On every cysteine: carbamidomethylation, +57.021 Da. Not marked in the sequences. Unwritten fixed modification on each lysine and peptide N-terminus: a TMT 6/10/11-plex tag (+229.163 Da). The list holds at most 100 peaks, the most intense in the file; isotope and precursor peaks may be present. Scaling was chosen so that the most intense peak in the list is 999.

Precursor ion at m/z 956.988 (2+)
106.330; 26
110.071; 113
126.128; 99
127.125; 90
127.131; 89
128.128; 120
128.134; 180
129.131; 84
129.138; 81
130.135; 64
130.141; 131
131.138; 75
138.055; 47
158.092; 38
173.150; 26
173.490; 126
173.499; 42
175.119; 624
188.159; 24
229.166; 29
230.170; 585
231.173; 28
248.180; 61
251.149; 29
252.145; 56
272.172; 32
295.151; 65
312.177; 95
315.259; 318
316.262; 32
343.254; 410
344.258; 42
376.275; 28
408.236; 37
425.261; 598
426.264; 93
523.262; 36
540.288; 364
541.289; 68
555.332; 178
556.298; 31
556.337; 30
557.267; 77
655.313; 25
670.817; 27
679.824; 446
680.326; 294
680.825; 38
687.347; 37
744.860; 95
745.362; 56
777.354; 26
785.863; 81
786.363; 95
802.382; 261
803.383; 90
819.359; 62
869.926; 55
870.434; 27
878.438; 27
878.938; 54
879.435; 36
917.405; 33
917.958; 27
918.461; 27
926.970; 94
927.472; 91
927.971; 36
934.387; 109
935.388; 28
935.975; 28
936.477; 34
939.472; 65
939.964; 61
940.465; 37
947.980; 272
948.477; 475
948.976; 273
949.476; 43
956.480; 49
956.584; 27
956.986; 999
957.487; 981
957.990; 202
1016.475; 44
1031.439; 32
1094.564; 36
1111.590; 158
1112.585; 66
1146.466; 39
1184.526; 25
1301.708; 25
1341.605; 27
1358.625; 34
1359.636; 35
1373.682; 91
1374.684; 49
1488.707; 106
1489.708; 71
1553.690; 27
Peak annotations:
* 110.07 = immonium H
* 126.13 = tag reporter
* 127.13 = tag reporter
* 127.13 = tag reporter
* 128.13 = tag reporter
* 128.13 = tag reporter
* 129.13 = tag reporter
* 129.14 = tag reporter
* 130.14 = tag reporter
* 130.14 = tag reporter
* 131.14 = tag reporter
* 158.09 = y1-NH3
* 175.12 = y1
* 230.17 = whole tag
* 231.17 = whole tag iso1
* 251.15 = IH internal
* 295.15 = y2-NH3
* 312.18 = y2
* 315.26 = a1
* 316.26 = a1 iso1
* 343.25 = b1
* 344.26 = b1 iso1
* 408.24 = y3-NH3
* 425.26 = y3
* 426.26 = y3 iso1
* 523.26 = y4-NH3
* 540.29 = y4
* 541.29 = y4 iso1
* 555.33 = b3
* 556.30 = b8++
* 556.34 = b3 iso1
* 655.31 = y5
* 670.82 = y11-H2O++
* 679.82 = y11++
* 680.33 = y11++ iso1
* 680.83 = y11++ iso2
* 687.35 = b10++
* 744.86 = b11++
* 745.36 = b11++ iso1
* 777.35 = y13-NH3++
* 785.86 = y13++
* 786.36 = y13++ iso1
* 802.38 = y6
* 803.38 = y6 iso1
* 869.93 = b13++
* 870.43 = b13++ iso1
* 917.41 = y7
* 947.98 = p-H2O++
* 948.48 = p-NH3++
* 948.98 = p-NH3++ iso1
* 949.48 = p-NH3++ iso2
* 956.99 = p++
* 957.49 = p++ iso1
* 957.99 = p++ iso2
* 1016.48 = y8
* 1094.56 = b8-NH3
* 1111.59 = b8
* 1112.59 = b8 iso1
* 1341.61 = y11-NH3
* 1358.63 = y11
* 1359.64 = y11 iso1
* 1373.68 = b10
* 1374.68 = b10 iso1
* 1488.71 = b11
* 1489.71 = b11 iso1
* 1553.69 = y13-NH3
Assignment: IPDGERVDFDDIHR
Match confidence: firm
Molecular formula: C80[13C]4H130N23[15N]O27
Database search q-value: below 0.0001
Species: Sus scrofa
Order not shown by the fragments: P2-D3, G4-R6

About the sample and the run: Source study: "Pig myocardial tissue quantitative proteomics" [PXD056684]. Derived from Sus scrofa domesticus. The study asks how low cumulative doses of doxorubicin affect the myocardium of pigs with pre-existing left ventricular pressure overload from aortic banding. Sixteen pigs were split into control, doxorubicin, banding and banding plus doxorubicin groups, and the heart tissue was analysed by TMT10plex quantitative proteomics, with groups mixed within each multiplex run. Conditions of this sample: strain: Large White; material: myocardial tissue. The digest was prepared with trypsin. The spectra come from Orbitrap Fusion, and fragmentation was by HCD.